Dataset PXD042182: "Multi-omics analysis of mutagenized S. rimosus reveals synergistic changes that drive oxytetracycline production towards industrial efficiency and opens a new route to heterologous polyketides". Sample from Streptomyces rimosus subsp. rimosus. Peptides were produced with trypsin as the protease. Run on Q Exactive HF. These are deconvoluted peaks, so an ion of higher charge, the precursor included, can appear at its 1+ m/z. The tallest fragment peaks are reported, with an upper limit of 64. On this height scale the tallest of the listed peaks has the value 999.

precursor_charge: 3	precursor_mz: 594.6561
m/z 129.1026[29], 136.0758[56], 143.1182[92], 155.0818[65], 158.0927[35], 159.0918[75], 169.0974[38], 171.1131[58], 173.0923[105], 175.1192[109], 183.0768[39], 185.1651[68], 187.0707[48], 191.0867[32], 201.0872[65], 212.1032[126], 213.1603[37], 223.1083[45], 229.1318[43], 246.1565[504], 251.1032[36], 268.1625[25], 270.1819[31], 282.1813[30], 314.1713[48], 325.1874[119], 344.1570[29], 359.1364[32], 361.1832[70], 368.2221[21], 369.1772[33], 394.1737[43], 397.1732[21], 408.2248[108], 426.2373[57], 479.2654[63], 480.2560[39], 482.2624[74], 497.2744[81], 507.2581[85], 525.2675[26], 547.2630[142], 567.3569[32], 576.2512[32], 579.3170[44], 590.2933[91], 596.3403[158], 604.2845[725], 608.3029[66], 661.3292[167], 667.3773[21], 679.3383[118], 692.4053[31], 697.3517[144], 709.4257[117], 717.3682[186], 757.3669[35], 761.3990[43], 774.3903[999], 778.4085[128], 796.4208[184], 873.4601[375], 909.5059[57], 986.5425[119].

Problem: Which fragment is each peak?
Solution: {"175.1192": "y1+ +R", "246.1565": "y2+ +A", "361.1832": "y3+ +D", "547.2630": "y4+ +W", "604.2845": "y5+ +G", "717.3682": "y6+ +L", "774.3903": "y7+ +G", "873.4601": "y8+ +V", "986.5425": "y9+ +L", "201.0872": "b2+ +EA", "525.2675": "b5+ +PNL", "697.3517": "b7+ +TA", "796.4208": "b8+ +V", "909.5059": "b9+ +L", "158.0927": "y1-NH3+", "229.1318": "y2-NH3+", "344.1570": "y3-NH3+", "757.3669": "y7-NH3+", "183.0768": "b2-H2O+", "394.1737": "b4-H2O+", "507.2581": "b5-H2O+", "608.3029": "b6-H2O+", "679.3383": "b7-H2O+", "778.4085": "b8-H2O+", "173.0923": "a2+", "497.2744": "a5+", "143.1182": "internal AV-CO", "169.0974": "internal AP", "171.1131": "internal AV", "185.1651": "internal VL-CO", "187.0707": "internal DA", "212.1032": "internal PN", "213.1603": "internal VL", "270.1819": "internal LVG", "325.1874": "internal PNL", "359.1364": "internal GWD", "426.2373": "internal PNLT", "596.3403": "internal PNLTAV", "159.0918": "imm. W"}

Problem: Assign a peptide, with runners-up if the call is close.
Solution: EAPNLTAVLVGLGWDAR (prob. 99%)

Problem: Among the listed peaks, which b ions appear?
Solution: b2, b5, b7, b8 and b9.

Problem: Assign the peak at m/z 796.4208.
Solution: The ion b8+ accounts for m/z 796.4208: the first 8 residues (EAPNLTAV), charge 1+.